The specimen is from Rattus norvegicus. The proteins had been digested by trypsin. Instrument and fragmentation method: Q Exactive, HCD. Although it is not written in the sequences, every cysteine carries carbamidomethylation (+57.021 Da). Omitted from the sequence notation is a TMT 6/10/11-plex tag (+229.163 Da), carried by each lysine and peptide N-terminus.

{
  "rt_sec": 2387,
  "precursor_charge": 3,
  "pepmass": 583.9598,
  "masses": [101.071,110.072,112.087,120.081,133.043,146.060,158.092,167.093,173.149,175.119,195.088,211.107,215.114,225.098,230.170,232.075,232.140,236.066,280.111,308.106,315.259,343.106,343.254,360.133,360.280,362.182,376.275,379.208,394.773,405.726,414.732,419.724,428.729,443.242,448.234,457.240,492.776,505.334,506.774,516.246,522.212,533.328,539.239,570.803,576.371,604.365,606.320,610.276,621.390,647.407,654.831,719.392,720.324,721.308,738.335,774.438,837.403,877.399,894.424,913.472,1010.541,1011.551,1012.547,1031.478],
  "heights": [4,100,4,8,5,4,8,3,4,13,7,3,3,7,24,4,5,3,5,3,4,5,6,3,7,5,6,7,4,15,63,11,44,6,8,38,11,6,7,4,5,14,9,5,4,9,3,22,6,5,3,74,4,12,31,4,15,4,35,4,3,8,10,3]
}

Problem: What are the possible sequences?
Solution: LW[Trp->Kynurenin]ADHGVQACFGR, 0.90

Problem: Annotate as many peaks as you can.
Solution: 110.072: Imm-H, 719.392: b4, 428.729: b5++, 457.240: b6++, 894.424: y8, 738.335: y6, 230.170: whole tag, 610.276: y5, 837.403: y7, 533.328: b2, 175.119: y1, 721.308: y6-NH3, 419.724: b5-H2O++, 1012.547: b7, 604.365: b3, 539.239: y4, 120.081: Imm-F, 158.092: y1-NH3, 448.234: b6-H2O++, 506.774: b7++, 379.208: y3, 195.088: int. HG, 343.254: b1, 505.334: a2, 570.803: b8++, 362.182: y3-NH3, 133.043: Imm-C(cam), 522.212: y4-NH3, 232.140: y2, 280.111: int. CF-CO, 576.371: a3, 315.259: a1, 877.399: y8-NH3, 516.246: y9++, 913.472: b6, 101.071: Imm-Q, 112.087: Imm-R-NH3, 232.075: int. AC, 215.114: y2-NH3, 606.320: b9++, 167.093: int. HG-CO, 360.133: int. QAC, 308.106: int. CF, 1031.478: y9

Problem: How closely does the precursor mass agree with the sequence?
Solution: We calculate m/z 583.9613, so the error is -2.5 ppm.